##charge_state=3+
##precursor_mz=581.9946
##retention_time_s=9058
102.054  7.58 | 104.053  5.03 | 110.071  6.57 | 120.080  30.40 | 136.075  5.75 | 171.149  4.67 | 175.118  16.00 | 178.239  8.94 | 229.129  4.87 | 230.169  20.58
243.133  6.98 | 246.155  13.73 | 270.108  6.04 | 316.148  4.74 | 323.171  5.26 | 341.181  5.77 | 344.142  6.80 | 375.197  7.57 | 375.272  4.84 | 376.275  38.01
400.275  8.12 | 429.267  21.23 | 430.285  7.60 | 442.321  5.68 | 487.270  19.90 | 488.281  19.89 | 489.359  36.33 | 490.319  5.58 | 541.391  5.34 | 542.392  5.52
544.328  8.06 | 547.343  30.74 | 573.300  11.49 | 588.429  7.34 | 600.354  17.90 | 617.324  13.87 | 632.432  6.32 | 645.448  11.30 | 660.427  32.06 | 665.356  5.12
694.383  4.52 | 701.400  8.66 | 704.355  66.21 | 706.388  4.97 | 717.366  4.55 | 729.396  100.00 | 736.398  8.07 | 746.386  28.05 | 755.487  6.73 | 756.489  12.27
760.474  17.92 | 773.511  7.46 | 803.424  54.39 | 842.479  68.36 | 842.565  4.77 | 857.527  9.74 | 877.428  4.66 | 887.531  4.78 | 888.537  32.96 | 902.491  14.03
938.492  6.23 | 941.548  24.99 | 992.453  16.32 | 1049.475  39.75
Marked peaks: 102.054: immonium E | 175.118: y1 | 229.129: y2-17 | 230.169: whole tag | 243.133: int. EL | 246.155: y2 | 316.148: int. VSE | 375.197: y3 | 487.270: b2 | 488.281: y4 | 600.354: b3 | 617.324: y5 | 701.400: a4 | 704.355: y6 | 729.396: b4 | 803.424: y7 | 842.479: b5 | 902.491: y8 | 941.548: b6
Shortlist: {"(tmt)-QELELVVSELEAR": "99%"}
Modifications: a TMT 6/10/11-plex tag on the N-terminus | Elemental formula: C73[13C]4H131N18[15N]O26 | Calculated monoisotopic mass: 1742.9617 Da | Error: +0.1 ppm | Matched intensity: 47% | Bonds covered: 11 of 12 | Neutral mass: 1742.962 Da | Order taken from the database: Q1-E2

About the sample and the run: The origin of the sample is Felis catus. The sample: material: kidney cortex. For digestion, trypsin was used. Spectra from Orbitrap Fusion Lumos.